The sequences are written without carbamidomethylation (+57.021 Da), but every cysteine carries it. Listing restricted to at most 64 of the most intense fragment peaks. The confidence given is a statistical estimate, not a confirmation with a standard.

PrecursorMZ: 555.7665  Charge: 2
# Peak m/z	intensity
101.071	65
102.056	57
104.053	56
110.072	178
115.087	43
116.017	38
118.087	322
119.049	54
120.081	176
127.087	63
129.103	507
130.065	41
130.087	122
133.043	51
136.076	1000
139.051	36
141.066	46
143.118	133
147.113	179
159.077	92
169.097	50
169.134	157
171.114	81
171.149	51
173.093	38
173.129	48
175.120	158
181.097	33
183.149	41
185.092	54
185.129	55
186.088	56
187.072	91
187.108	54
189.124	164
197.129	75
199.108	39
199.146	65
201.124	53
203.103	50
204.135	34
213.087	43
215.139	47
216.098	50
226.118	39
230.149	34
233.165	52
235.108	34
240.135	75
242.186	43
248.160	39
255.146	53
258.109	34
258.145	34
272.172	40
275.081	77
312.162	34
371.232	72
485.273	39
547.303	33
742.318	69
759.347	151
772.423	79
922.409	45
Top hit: KLENCNYAV
Confidence: high
Molecular formula: C47H75N13O16S
Monoisotopic mass: 1109.5175 Da
Share of listed intensity explained: 35%
Interpreted peaks:
102.056 → imm(E)
118.087 → y1
133.043 → imm(C(cam))
136.076 → imm(Y)
171.114 → y2-H2O
189.124 → y2
242.186 → b2
371.232 → b3
485.273 → b4
742.318 → b6-NH3
759.347 → b6
922.409 → b7

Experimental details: Digestion protease: trypsin. Precursors were fragmented using HCD; instrument: Q Exactive Plus.